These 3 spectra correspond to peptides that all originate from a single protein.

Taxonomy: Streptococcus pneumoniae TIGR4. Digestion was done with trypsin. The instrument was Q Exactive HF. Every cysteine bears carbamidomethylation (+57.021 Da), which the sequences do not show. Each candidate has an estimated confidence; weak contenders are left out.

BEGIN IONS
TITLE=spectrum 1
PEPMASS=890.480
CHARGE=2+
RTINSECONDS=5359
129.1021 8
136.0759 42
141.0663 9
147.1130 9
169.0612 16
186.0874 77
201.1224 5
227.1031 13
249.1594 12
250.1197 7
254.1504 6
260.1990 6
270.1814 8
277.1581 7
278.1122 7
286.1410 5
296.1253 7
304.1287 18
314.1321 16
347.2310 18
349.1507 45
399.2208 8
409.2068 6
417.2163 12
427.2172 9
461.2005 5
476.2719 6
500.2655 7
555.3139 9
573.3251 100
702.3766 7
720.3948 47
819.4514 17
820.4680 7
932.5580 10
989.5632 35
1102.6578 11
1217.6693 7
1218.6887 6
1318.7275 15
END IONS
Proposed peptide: ANYLTDLGLVFPESLK
Probability correct: 99%
Peak assignments: 129.10 = y1-H2O, 136.08 = immonium Y, 147.11 = y1, 169.06 = b2-NH3, 186.09 = b2, 201.12 = int. SL, 227.10 = int. PE, 250.12 = int. NY-CO, 260.20 = y2, 270.18 = int. GLV, 278.11 = int. NY, 286.14 = int. DLG, 347.23 = y3, 349.15 = b3, 427.22 = int. PESL, 461.20 = int. FPES, 476.27 = y4, 555.31 = y5-H2O, 573.33 = y5, 702.38 = y6-H2O, 720.39 = y6, 819.45 = y7, 932.56 = y8, 989.56 = y9, 1102.66 = y10, 1217.67 = y11, 1318.73 = y12

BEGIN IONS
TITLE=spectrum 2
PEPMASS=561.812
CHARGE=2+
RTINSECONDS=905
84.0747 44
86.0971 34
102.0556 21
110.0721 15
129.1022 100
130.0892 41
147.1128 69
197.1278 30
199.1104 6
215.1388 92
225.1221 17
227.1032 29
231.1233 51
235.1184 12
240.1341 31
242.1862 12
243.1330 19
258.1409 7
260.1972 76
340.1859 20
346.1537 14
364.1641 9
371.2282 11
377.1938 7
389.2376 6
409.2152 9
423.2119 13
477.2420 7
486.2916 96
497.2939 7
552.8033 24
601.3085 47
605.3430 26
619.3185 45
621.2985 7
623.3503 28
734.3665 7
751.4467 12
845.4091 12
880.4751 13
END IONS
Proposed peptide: ELEKHPEIK
Probability correct: 99%
Peak assignments: 86.10 = immonium L/I, 102.06 = a1, 110.07 = immonium H, 129.10 = y1-H2O, 147.11 = y1, 215.14 = a2, 225.12 = b2-H2O, 227.10 = int. PE, 235.12 = int. HP, 242.19 = y2-H2O, 243.13 = b2, 260.20 = y2, 340.19 = int. PEI, 364.16 = int. HPE, 371.23 = y3-H2O, 389.24 = y3, 423.21 = b7-H2O 2+, 477.24 = int. HPEI, 486.29 = y4, 497.29 = y8 2+, 552.80 = precursor-H2O 2+, 605.34 = y5-H2O, 619.32 = b5-H2O, 623.35 = y5, 751.45 = y6, 845.41 = b7-H2O, 880.48 = y7

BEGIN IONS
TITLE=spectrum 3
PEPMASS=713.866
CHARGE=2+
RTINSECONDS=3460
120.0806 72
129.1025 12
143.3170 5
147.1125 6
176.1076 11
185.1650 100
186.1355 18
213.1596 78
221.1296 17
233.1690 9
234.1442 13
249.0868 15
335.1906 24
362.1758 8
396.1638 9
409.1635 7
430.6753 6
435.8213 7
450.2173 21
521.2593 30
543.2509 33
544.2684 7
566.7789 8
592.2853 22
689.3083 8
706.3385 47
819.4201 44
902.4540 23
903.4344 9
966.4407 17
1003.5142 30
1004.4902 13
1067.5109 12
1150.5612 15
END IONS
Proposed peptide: VLFTM(+15.99)INAADTSK
Probability correct: 99%
Peak assignments: 120.08 = immonium F, 129.10 = y1-H2O, 147.11 = y1, 185.17 = a2, 213.16 = b2, 234.14 = y2, 335.19 = y3, 362.18 = int. TM(+15.99)I, 450.22 = y4, 521.26 = y5, 592.29 = y6, 689.31 = y7-NH3, 706.34 = y7, 819.42 = y8, 902.45 = y9-CH4SO, 966.44 = y9, 1067.51 = y10

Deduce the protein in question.
Iron-compound ABC transporter, iron compound-binding protein (SP_1032, A0A0H2UPT5).

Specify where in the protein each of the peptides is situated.
ELEKHPEIK (193-201), VLFTMINAADTSK (209-221), ANYLTDLGLVFPESLK (232-247).

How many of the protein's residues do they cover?
Covered: 38 of 341 residues = 11%.